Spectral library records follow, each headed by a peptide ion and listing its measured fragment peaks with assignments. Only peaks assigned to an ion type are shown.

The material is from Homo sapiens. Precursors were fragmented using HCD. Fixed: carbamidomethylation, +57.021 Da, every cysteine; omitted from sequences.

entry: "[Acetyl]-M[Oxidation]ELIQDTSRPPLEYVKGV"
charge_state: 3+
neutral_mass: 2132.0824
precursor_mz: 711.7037
mz: [136.076,162.058,190.053,217.082,242.149,255.097,319.095,340.186,368.182,404.184,432.178,501.294,565.345,622.857,664.380,673.382,694.378,730.897,785.918,786.415,786.916,794.925,842.469,842.946,851.465,908.008,963.524,964.031,972.530,1001.577]
I: [3,9,100,7,3,22,73,3,3,11,30,9,16,8,3,49,3,29,10,14,17,54,3,4,55,24,8,12,48,32]
annotation: ["imm Y","a1","b1","int DT","int IQ","b2-CH4SO","b2","int PLE","b3-CH4SO","a3","b3","y9(2+)","y5","y11(2+)","y12-H2O(2+)","y12(2+)","y6","y13(2+)","y14-H2O(2+)","y14-NH3(2+)","y14-NH3(2+)+i","y14(2+)","y15-H2O(2+)","y15-NH3(2+)","y15(2+)","y16(2+)","y17-H2O(2+)","y17-NH3(2+)","y17(2+)","y9"]
Certainty: secure, 99%

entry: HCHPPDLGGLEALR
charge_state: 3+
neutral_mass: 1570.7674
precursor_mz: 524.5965
mz: [110.072,175.119,228.134,298.096,310.140,359.240,372.647,417.146,429.187,435.157,457.700,486.213,488.285,520.793,569.316,658.387,715.411,828.490,943.517,1040.577]
I: [41,33,12,20,18,15,87,30,19,29,13,13,27,21,100,17,66,23,14,15]
annotation: ["imm H","y1","int LGG","b2","int PPD","y3","b6(2+)","b3-H2O","b7(2+)","b3","b8(2+)","b9(2+)","y4","y10(2+)","y11(2+)","y6","y7","y8","y9","y10"]
Certainty: secure, 99%

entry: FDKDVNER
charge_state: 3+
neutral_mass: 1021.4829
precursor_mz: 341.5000
mz: [112.087,120.081,175.120,235.108,244.129,263.103,286.152,287.136,304.163,359.158,372.189,380.704,401.177,418.206,429.704,438.217,458.226,506.227,517.276,614.289,615.274,632.302]
I: [2,100,16,2,8,2,2,2,17,6,7,12,5,20,5,16,2,7,16,2,2,46]
annotation: ["imm R-NH3","imm F","y1","a2","int DK","b2","y2-H2O","y2-NH3","y2","int DKD","y6-NH3(2+)","y6(2+)","y3-NH3","y3","y7-NH3(2+)","y7(2+)","int DKDV","b4","y4","y5-H2O","y5-NH3","y5"]
Certainty: probable, 90%